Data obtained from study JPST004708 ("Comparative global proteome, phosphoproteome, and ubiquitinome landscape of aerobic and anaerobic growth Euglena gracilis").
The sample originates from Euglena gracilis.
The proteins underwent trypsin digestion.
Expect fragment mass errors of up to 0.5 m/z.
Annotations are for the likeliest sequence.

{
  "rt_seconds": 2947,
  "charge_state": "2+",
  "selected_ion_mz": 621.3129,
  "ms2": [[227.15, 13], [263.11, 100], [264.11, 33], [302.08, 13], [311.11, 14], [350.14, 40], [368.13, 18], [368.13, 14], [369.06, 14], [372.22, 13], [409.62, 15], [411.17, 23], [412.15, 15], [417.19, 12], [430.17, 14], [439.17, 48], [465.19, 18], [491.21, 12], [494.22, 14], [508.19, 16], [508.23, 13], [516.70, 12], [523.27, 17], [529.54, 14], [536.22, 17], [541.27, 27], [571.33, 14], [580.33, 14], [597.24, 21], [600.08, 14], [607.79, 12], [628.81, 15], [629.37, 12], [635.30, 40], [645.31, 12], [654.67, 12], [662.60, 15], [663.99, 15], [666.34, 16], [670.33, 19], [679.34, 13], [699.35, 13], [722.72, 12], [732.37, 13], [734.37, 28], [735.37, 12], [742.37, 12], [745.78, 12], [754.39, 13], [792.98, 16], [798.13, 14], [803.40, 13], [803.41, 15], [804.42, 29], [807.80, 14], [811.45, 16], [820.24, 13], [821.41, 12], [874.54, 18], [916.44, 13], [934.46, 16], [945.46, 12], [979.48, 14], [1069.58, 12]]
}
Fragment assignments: {"y2 +PF": 263.11, "y3 +S": 350.14, "y5 +SA": 508.19, "y8 +PVV": 803.41, "b2 +FY": 311.11, "b3 +G": 368.13, "b4 +A": 439.17, "b5 +P": 536.22, "b6 +V": 635.30, "b7 +V": 734.37, "b10 +SAS": 979.48, "a4": 411.17, "y9 or b9-H2O": 874.54, "b7 13C": 735.37}
Peptide call: FYGAPVVSASPF (prob. 99%)
Mass error: -1.3 ppm | Intensity explained: 35% | Cleavages seen: 8 of 11 | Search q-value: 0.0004